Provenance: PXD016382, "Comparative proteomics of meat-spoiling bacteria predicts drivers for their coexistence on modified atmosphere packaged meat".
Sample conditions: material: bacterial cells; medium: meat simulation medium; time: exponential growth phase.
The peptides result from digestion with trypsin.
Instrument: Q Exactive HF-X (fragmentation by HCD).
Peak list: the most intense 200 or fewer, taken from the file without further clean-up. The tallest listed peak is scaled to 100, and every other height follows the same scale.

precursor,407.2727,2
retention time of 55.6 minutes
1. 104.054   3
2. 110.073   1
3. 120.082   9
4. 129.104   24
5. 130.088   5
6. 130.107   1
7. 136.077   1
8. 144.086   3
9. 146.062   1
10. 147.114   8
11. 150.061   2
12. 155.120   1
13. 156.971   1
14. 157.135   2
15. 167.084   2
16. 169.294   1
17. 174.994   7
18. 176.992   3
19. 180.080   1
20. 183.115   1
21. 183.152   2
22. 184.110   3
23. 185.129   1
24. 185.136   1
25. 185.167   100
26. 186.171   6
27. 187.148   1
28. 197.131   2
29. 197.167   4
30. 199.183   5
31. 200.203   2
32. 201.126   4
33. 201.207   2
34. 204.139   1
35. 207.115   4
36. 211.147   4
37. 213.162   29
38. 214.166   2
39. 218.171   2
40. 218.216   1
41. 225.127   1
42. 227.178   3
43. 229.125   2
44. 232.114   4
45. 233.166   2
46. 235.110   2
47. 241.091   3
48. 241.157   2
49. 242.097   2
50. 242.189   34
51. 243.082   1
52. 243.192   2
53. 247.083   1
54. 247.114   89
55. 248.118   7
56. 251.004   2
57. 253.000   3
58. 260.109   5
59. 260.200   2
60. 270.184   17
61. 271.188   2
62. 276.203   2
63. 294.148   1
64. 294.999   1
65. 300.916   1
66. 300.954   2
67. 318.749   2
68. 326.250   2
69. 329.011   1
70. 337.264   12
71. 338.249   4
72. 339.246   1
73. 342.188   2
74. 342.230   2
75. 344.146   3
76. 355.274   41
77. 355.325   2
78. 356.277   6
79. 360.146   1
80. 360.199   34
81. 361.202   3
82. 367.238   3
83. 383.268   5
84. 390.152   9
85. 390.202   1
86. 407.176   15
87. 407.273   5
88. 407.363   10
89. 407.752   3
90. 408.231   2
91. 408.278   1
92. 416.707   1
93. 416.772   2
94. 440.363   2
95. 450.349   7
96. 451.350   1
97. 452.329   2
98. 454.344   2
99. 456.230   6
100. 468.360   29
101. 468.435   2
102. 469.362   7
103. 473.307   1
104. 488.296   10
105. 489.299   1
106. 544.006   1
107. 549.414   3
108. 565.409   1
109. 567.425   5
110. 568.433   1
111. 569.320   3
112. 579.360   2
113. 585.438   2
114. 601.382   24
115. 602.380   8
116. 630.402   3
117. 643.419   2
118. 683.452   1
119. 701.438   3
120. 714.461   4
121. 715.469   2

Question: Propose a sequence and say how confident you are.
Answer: VLLKLPM
Confidence: 0.99

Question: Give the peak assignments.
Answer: imm. M = 104.054, y1 = 150.061, int(LP-CO) = 183.152, a2 = 185.167, a2 isotope = 186.171, int(LL-CO) = 199.183, int(LP) = 211.147, b2 = 213.162, b2 isotope = 214.166, int(LL) = 227.178, int(LK) = 242.189, int(LK) isotope = 243.192, y2 = 247.114, y2 isotope = 248.118, b3 = 326.250, int(KLP) = 339.246, y3-H2O = 342.188, int(LLK) = 355.274, int(LLK) isotope = 356.277, y3 = 360.199, y3 isotope = 361.202, precursor²⁺ = 407.273, int(LKLP) = 452.329, b4 = 454.344, int(LLKL) = 468.360, int(LLKL) isotope = 469.362, y4 = 488.296, y4 isotope = 489.299, b5-H2O = 549.414, b5 = 567.425, b5 isotope = 568.433, y5 = 601.382, y5 isotope = 602.380, y6 = 714.461, y6 isotope = 715.469

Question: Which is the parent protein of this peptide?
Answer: HIT family protein (KIJ07_04470, A0ABS7V414, Leuconostoc gelidum), residues 59 to 65; number of other genes with the same peptide: 1.

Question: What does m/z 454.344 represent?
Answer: At m/z 454.344: b4, corresponding to the first 4 residues (VLLK), charge 1+.